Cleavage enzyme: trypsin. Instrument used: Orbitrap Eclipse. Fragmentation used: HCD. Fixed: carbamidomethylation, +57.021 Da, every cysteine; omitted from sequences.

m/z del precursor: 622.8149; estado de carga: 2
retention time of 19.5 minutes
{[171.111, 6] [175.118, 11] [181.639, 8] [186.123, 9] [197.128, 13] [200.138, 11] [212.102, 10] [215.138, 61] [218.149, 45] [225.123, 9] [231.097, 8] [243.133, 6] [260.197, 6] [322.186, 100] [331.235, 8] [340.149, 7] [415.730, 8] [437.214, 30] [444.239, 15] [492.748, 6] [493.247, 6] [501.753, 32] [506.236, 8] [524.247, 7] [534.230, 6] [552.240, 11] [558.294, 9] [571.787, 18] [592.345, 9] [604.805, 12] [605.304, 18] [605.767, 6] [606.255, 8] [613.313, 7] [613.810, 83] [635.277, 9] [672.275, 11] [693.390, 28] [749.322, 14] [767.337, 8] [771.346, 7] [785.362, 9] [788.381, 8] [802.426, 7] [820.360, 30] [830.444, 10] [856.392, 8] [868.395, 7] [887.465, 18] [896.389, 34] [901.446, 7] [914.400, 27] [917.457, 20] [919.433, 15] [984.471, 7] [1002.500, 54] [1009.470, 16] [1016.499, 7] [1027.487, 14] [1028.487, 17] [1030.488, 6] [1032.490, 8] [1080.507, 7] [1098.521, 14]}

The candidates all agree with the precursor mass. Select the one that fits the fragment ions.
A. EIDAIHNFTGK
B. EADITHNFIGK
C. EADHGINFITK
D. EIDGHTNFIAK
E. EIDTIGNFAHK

D: EIDGHTNFIAK. Counting the matched b and y ions gives 7 for A, 2 for B, 2 for C, 17 for D and 7 for E.

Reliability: high
Fragment matches:
y2 218.149
y3 331.235
y5 592.345
y6 693.390
y7 830.444
y7 2+ 415.730
y8 887.465
y8 2+ 444.239
y9 1002.500
y9 2+ 501.753
y10 2+ 558.294
b2 243.133
b5 552.240
b7 767.337
b8 914.400
b9 1027.487
b10 1098.521
y2-H2O 200.138
y9-H2O 2+ 492.748
y9-NH3 2+ 493.247
b2-H2O 225.123
b3-H2O 340.149
b5-H2O 534.230
b6-H2O 635.277
b7-H2O 749.322
b8-H2O 896.389
b9-H2O 1009.470
b10-H2O 1080.507
a2 215.138
a5 524.247
precursor-H2O 2+ 613.810
b9 13C 1028.487